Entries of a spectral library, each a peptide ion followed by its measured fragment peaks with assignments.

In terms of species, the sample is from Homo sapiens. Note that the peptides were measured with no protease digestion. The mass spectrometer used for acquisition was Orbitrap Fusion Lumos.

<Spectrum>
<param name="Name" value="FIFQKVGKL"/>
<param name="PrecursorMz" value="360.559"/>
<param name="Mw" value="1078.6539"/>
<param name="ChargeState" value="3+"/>
<ms2>
<peak mz="103.0542" intensity="0.02"/>
<peak mz="110.0712" intensity="0.02"/>
<peak mz="120.0806" intensity="1.00" assignment="F immonium"/>
<peak mz="123.1166" intensity="0.01"/>
<peak mz="129.1021" intensity="0.15"/>
<peak mz="132.1018" intensity="0.03" assignment="y1"/>
<peak mz="165.1021" intensity="0.09"/>
<peak mz="186.1233" intensity="0.08" assignment="internal GK"/>
<peak mz="193.1379" intensity="0.01"/>
<peak mz="202.1071" intensity="0.06"/>
<peak mz="233.1643" intensity="0.31" assignment="a2"/>
<peak mz="239.1499" intensity="0.02"/>
<peak mz="240.1337" intensity="0.04"/>
<peak mz="243.1460" intensity="0.01" assignment="b2-H2O"/>
<peak mz="259.1069" intensity="0.03"/>
<peak mz="260.1960" intensity="0.03" assignment="y2"/>
<peak mz="261.1588" intensity="0.04" assignment="b2"/>
<peak mz="276.1336" intensity="0.08" assignment="internal FQ"/>
<peak mz="317.2174" intensity="0.08" assignment="y3"/>
<peak mz="327.7176" intensity="0.03"/>
<peak mz="339.2014" intensity="0.02"/>
<peak mz="356.2280" intensity="0.02" assignment="internal QKV"/>
<peak mz="384.2229" intensity="0.01"/>
<peak mz="387.2007" intensity="0.01"/>
<peak mz="396.2238" intensity="0.01"/>
<peak mz="404.2297" intensity="0.02" assignment="internal FQK"/>
<peak mz="413.2857" intensity="0.06" assignment="internal KVGK"/>
<peak mz="416.2858" intensity="0.07" assignment="y4"/>
<peak mz="431.2963" intensity="0.01"/>
<peak mz="485.2850" intensity="0.02"/>
<peak mz="503.2964" intensity="0.06" assignment="internal FQKV"/>
<peak mz="523.3331" intensity="0.01"/>
<peak mz="524.3173" intensity="0.04"/>
<peak mz="541.3448" intensity="0.03"/>
<peak mz="544.3807" intensity="0.17" assignment="y5"/>
<peak mz="560.3174" intensity="0.02"/>
<peak mz="569.3754" intensity="0.03"/>
<peak mz="605.3939" intensity="0.01"/>
<peak mz="653.3748" intensity="0.03"/>
<peak mz="654.4286" intensity="0.04"/>
<peak mz="655.4125" intensity="0.12" assignment="y6-NH3"/>
<peak mz="671.3857" intensity="0.02"/>
<peak mz="672.4398" intensity="0.09" assignment="y6"/>
<peak mz="688.4125" intensity="0.04"/>
<peak mz="689.4037" intensity="0.01"/>
<peak mz="706.4232" intensity="0.07"/>
<peak mz="784.4680" intensity="0.06"/>
<peak mz="802.4899" intensity="0.03"/>
<peak mz="819.5066" intensity="0.22" assignment="y7"/>
<peak mz="847.5594" intensity="0.01"/>
<peak mz="932.5921" intensity="0.02" assignment="y8"/>
<peak mz="1796.0592" intensity="0.01"/>
</ms2>
</Spectrum>
Conf.: 85%
Next best: FLFQKVGKL (confidence 15%)

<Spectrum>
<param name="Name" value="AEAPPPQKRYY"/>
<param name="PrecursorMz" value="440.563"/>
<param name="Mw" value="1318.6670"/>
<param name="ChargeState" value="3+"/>
<ms2>
<peak mz="102.0549" intensity="0.01" assignment="E immonium"/>
<peak mz="126.0548" intensity="0.01"/>
<peak mz="129.1021" intensity="0.02"/>
<peak mz="136.0756" intensity="0.03" assignment="Y immonium"/>
<peak mz="141.1021" intensity="0.07" assignment="internal AP-CO"/>
<peak mz="155.0812" intensity="0.05"/>
<peak mz="169.0970" intensity="0.05" assignment="internal AP"/>
<peak mz="173.0918" intensity="0.17" assignment="a2"/>
<peak mz="195.1122" intensity="0.01" assignment="internal PP"/>
<peak mz="201.0866" intensity="0.14" assignment="b2"/>
<peak mz="363.1537" intensity="0.01"/>
<peak mz="407.8953" intensity="0.02"/>
<peak mz="525.2825" intensity="0.04"/>
<peak mz="560.8011" intensity="0.01" assignment="b10-H2O²⁺"/>
<peak mz="629.3391" intensity="0.02" assignment="y4"/>
<peak mz="757.3961" intensity="0.02" assignment="y5"/>
<peak mz="788.4420" intensity="0.02"/>
<peak mz="854.4502" intensity="0.35" assignment="y6"/>
<peak mz="885.4911" intensity="0.03"/>
<peak mz="934.4800" intensity="0.03" assignment="y7-NH3"/>
<peak mz="951.5027" intensity="1.00" assignment="y7"/>
<peak mz="1031.5292" intensity="0.01" assignment="y8-NH3"/>
<peak mz="1041.5947" intensity="0.02"/>
<peak mz="1048.5555" intensity="0.61" assignment="y8"/>
<peak mz="1059.5994" intensity="0.02"/>
<peak mz="1073.5640" intensity="0.02"/>
<peak mz="1119.5919" intensity="0.21" assignment="y9"/>
<peak mz="1205.6355" intensity="0.03"/>
<peak mz="1222.6577" intensity="0.12"/>
<peak mz="1230.6244" intensity="0.04" assignment="y10-H2O"/>
<peak mz="1248.6322" intensity="0.03" assignment="y10"/>
</ms2>
</Spectrum>
Conf.: 99%

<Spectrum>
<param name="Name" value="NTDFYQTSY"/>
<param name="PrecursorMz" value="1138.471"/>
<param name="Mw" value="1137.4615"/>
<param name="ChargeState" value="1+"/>
<ms2>
<peak mz="120.0807" intensity="0.23" assignment="F immonium"/>
<peak mz="136.0756" intensity="0.44" assignment="Y immonium"/>
<peak mz="171.0763" intensity="0.06" assignment="internal TS-H2O"/>
<peak mz="181.0968" intensity="0.10"/>
<peak mz="182.0808" intensity="0.09" assignment="y1"/>
<peak mz="185.0918" intensity="0.04"/>
<peak mz="188.1027" intensity="0.11" assignment="a2"/>
<peak mz="189.0868" intensity="0.07" assignment="internal TS"/>
<peak mz="198.0869" intensity="0.13"/>
<peak mz="199.0710" intensity="0.13" assignment="internal TD-H2O"/>
<peak mz="212.1026" intensity="0.14" assignment="internal QT-H2O"/>
<peak mz="213.0866" intensity="0.08"/>
<peak mz="216.0976" intensity="1.00" assignment="b2"/>
<peak mz="217.0817" intensity="0.07" assignment="internal TD"/>
<peak mz="230.1131" intensity="0.13" assignment="internal QT"/>
<peak mz="235.1072" intensity="0.12" assignment="internal DF-CO"/>
<peak mz="254.1127" intensity="0.04"/>
<peak mz="263.1017" intensity="0.18" assignment="internal DF"/>
<peak mz="269.0885" intensity="0.04"/>
<peak mz="269.1125" intensity="0.12" assignment="y2"/>
<peak mz="275.1021" intensity="0.06"/>
<peak mz="278.1128" intensity="0.04"/>
<peak mz="282.1078" intensity="0.05"/>
<peak mz="283.1436" intensity="0.22" assignment="internal FY-CO"/>
<peak mz="292.1285" intensity="0.35" assignment="internal YQ"/>
<peak mz="299.1342" intensity="0.05" assignment="internal QTS-H2O"/>
<peak mz="311.1382" intensity="0.09" assignment="internal FY"/>
<peak mz="313.1134" intensity="0.22"/>
<peak mz="314.0972" intensity="0.12"/>
<peak mz="317.1441" intensity="0.04" assignment="internal QTS"/>
<peak mz="327.1293" intensity="0.04"/>
<peak mz="331.1238" intensity="0.67" assignment="b3"/>
<peak mz="334.1384" intensity="0.08"/>
<peak mz="346.1387" intensity="0.06" assignment="internal TDF-H2O"/>
<peak mz="348.1186" intensity="0.04"/>
<peak mz="364.1491" intensity="0.13" assignment="internal TDF"/>
<peak mz="375.1644" intensity="0.07" assignment="internal YQT-H2O"/>
<peak mz="376.1492" intensity="0.08"/>
<peak mz="393.1758" intensity="0.10" assignment="internal YQT"/>
<peak mz="426.1645" intensity="0.07" assignment="internal DFY"/>
<peak mz="432.1883" intensity="0.06"/>
<peak mz="433.1708" intensity="0.11"/>
<peak mz="439.1968" intensity="0.04" assignment="internal FYQ"/>
<peak mz="442.1563" intensity="0.05"/>
<peak mz="444.1859" intensity="0.04"/>
<peak mz="445.1713" intensity="0.04"/>
<peak mz="449.1648" intensity="0.09"/>
<peak mz="450.1974" intensity="0.18" assignment="a4"/>
<peak mz="460.1815" intensity="0.11" assignment="b4-H2O"/>
<peak mz="461.1657" intensity="0.11" assignment="b4-NH3"/>
<peak mz="462.1973" intensity="0.10"/>
<peak mz="463.1792" intensity="0.05"/>
<peak mz="465.1761" intensity="0.04"/>
<peak mz="478.1921" intensity="0.33" assignment="b4"/>
<peak mz="480.2078" intensity="0.21" assignment="y4-H2O"/>
<peak mz="509.2013" intensity="0.05"/>
<peak mz="511.1794" intensity="0.04"/>
<peak mz="578.2234" intensity="0.06"/>
<peak mz="595.2492" intensity="0.05"/>
<peak mz="596.2350" intensity="0.10"/>
<peak mz="613.2607" intensity="0.08" assignment="a5"/>
<peak mz="623.2463" intensity="0.07" assignment="b5-H2O"/>
<peak mz="624.2294" intensity="0.06" assignment="b5-NH3"/>
<peak mz="641.2570" intensity="0.07" assignment="b5"/>
</ms2>
</Spectrum>
Conf.: 99%

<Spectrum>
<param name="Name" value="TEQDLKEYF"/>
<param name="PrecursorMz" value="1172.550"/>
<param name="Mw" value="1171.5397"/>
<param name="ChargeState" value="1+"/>
<ms2>
<peak mz="101.0707" intensity="0.08" assignment="Q immonium"/>
<peak mz="129.1021" intensity="0.61"/>
<peak mz="136.0754" intensity="0.06" assignment="Y immonium"/>
<peak mz="178.1442" intensity="0.08"/>
<peak mz="198.0866" intensity="0.06"/>
<peak mz="203.1021" intensity="0.18" assignment="a2"/>
<peak mz="227.0662" intensity="0.09"/>
<peak mz="229.1172" intensity="0.06" assignment="internal DL"/>
<peak mz="231.0969" intensity="0.50" assignment="b2"/>
<peak mz="240.1334" intensity="0.27" assignment="internal KE-H2O"/>
<peak mz="242.1856" intensity="0.13" assignment="internal LK"/>
<peak mz="244.0918" intensity="0.56" assignment="internal QD"/>
<peak mz="258.1454" intensity="0.06" assignment="internal KE"/>
<peak mz="293.1125" intensity="0.06" assignment="internal EY"/>
<peak mz="294.1440" intensity="0.07"/>
<peak mz="312.1550" intensity="0.07"/>
<peak mz="329.1482" intensity="0.07" assignment="y2"/>
<peak mz="329.1804" intensity="0.07"/>
<peak mz="330.1581" intensity="0.06"/>
<peak mz="355.1237" intensity="0.17" assignment="internal EQD-H2O"/>
<peak mz="357.1753" intensity="0.26" assignment="internal QDL"/>
<peak mz="359.1553" intensity="0.21" assignment="b3"/>
<peak mz="371.2273" intensity="0.12" assignment="internal LKE"/>
<peak mz="373.1342" intensity="0.08" assignment="internal EQD"/>
<peak mz="423.1865" intensity="0.10"/>
<peak mz="427.2156" intensity="0.06"/>
<peak mz="441.1976" intensity="0.08"/>
<peak mz="456.1715" intensity="0.16" assignment="b4-H2O"/>
<peak mz="457.1566" intensity="0.11" assignment="b4-NH3"/>
<peak mz="458.2236" intensity="0.07"/>
<peak mz="467.2607" intensity="0.08"/>
<peak mz="468.2455" intensity="0.13"/>
<peak mz="474.1817" intensity="1.00" assignment="b4"/>
<peak mz="523.4910" intensity="0.06"/>
<peak mz="541.2589" intensity="0.07"/>
<peak mz="542.2456" intensity="0.08"/>
<peak mz="552.2283" intensity="0.06"/>
<peak mz="559.2700" intensity="0.21" assignment="a5"/>
<peak mz="569.2570" intensity="0.21" assignment="b5-H2O"/>
<peak mz="579.2817" intensity="0.08"/>
<peak mz="586.2853" intensity="0.32" assignment="y4"/>
<peak mz="587.2661" intensity="0.23" assignment="b5"/>
<peak mz="597.2886" intensity="0.08"/>
<peak mz="616.2176" intensity="0.07"/>
<peak mz="678.6033" intensity="0.06"/>
<peak mz="715.3479" intensity="0.06"/>
<peak mz="728.5372" intensity="0.06"/>
<peak mz="808.3829" intensity="0.06"/>
<peak mz="826.3918" intensity="0.46" assignment="b7-H2O"/>
<peak mz="844.4023" intensity="0.56" assignment="b7"/>
<peak mz="859.7535" intensity="0.06"/>
<peak mz="876.0670" intensity="0.06"/>
<peak mz="876.2773" intensity="0.06"/>
<peak mz="881.7234" intensity="0.06"/>
<peak mz="910.8909" intensity="0.06"/>
<peak mz="925.4213" intensity="0.07" assignment="y7-NH3"/>
<peak mz="928.3743" intensity="0.06"/>
<peak mz="970.7283" intensity="0.07"/>
<peak mz="992.7726" intensity="0.06"/>
<peak mz="1007.4572" intensity="0.14" assignment="b8"/>
<peak mz="1076.5963" intensity="0.20"/>
<peak mz="1088.7260" intensity="0.07"/>
<peak mz="1092.5703" intensity="0.23"/>
<peak mz="1169.1898" intensity="0.07"/>
</ms2>
</Spectrum>
Conf.: 99%